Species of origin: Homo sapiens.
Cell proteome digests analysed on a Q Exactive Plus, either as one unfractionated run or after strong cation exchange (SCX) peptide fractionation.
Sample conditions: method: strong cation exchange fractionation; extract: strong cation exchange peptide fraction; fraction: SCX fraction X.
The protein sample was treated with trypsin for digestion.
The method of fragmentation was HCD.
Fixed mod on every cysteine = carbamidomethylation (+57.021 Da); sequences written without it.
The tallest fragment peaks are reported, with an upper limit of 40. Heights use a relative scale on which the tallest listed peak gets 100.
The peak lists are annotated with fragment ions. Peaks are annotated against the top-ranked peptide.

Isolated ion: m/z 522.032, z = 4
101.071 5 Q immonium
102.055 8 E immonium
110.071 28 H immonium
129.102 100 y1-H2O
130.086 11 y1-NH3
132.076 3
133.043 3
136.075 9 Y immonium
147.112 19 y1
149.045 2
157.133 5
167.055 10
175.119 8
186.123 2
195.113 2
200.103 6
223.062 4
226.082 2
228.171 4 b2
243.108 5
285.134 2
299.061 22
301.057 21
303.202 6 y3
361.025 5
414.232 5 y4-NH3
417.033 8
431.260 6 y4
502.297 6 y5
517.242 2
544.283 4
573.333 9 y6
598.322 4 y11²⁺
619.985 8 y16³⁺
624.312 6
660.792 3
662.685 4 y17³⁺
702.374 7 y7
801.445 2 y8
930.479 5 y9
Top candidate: VKNQYEKHKEVEAAQGVK
Chance of being right: 0.99
Other contenders: none close
Modifications: none
Formula: C91H149N27O29
Monoisotopic mass: 2084.1015 Da
Explained intensity: 66%
Bond coverage: 11 of 17
Protein: Eukaryotic translation initiation factor 5B (EIF5B, O60841)
Protein positions: 915-932
Observed mass: 2084.099 Da
Residues the ladder does not order: N3-K7, H8-K9, G16-V17